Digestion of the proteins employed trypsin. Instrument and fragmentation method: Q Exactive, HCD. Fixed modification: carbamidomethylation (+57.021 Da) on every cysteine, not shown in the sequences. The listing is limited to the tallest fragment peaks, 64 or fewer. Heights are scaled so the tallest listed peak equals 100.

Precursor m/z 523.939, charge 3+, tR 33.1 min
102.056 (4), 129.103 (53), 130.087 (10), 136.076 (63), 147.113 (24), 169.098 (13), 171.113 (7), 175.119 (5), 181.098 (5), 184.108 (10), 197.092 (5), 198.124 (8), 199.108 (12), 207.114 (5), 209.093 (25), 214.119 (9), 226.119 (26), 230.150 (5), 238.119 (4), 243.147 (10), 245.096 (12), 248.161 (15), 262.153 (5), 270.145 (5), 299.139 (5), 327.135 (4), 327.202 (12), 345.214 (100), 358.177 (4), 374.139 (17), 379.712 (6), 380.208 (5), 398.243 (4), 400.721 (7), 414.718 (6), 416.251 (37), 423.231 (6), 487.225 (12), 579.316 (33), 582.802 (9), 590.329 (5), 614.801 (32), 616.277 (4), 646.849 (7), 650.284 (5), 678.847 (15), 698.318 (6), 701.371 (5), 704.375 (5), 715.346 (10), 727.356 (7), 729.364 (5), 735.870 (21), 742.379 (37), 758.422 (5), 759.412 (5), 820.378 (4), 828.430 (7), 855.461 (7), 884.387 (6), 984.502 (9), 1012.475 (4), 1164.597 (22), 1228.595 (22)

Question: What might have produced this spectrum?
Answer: VNKPM(ox)ELYYAPTK (prob. 99%)

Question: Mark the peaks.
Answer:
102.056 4 imm. E
129.103 53 y1-H2O
130.087 10 y1-NH3
136.076 63 imm. Y
147.113 24 y1
169.098 13 int AP
171.113 7 int PT-CO
175.119 5 ?
181.098 5 int PT-H2O
184.108 10 ?
197.092 5 b2-NH3
198.124 8 ?
199.108 12 int PT
207.114 5 ?
209.093 25 ?
214.119 9 b2
226.119 26 ?
230.150 5 y2-H2O
238.119 4 ?
243.147 10 int NK
245.096 12 int PM(ox)
248.161 15 y2
262.153 5 ?
270.145 5 int APT
299.139 5 int YY-CO
327.135 4 int YY
327.202 12 y3-H2O
345.214 100 y3
358.177 4 b6^2
374.139 17 int PM(ox)E
379.712 6 ?
380.208 5 ?
398.243 4 y4-H2O
400.721 7 ?
414.718 6 b7^2
416.251 37 y4
423.231 6 ?
487.225 12 int PM(ox)EL
579.316 33 y5
582.802 9 y10-CH4SO^2
590.329 5 ?
614.801 32 y10^2
616.277 4 ?
646.849 7 y11-CH4SO^2
650.284 5 int PM(ox)ELY
678.847 15 y11^2
698.318 6 b6-NH3
701.371 5 ?
704.375 5 ?
715.346 10 b6
727.356 7 y12-NH3^2
729.364 5 ?
735.870 21 y12^2
742.379 37 y6
758.422 5 ?
759.412 5 ?
820.378 4 ?
828.430 7 b7
855.461 7 y7
884.387 6 ?
984.502 9 y8
1012.475 4 ?
1164.597 22 y10-CH4SO
1228.595 22 y10